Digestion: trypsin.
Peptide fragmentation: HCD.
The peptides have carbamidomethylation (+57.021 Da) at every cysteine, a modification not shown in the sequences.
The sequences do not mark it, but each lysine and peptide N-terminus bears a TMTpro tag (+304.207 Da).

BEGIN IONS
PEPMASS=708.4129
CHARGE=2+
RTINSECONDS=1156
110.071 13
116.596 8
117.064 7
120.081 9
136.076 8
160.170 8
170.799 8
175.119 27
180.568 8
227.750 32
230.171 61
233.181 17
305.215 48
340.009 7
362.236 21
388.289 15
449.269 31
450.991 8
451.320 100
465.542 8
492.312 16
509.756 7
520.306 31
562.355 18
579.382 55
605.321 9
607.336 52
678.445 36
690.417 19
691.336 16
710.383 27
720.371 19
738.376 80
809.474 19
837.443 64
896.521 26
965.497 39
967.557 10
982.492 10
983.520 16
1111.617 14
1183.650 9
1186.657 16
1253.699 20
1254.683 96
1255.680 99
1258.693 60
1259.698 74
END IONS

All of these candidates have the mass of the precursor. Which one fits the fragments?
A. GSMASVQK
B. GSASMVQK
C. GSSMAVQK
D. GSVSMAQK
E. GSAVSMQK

Candidate B.

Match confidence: 0.99
Labelled peaks:
- tag ion, 305.215
- b1, 362.236
- b2, 449.269
- y1, 451.320
- a3, 492.312
- b3, 520.306
- y2-NH3, 562.355
- y2, 579.382
- b4, 607.336
- y3, 678.445
- a5, 710.383
- b5-H2O, 720.371
- b5, 738.376
- b6, 837.443
- y5, 896.521
- b7, 965.497
- y6, 967.557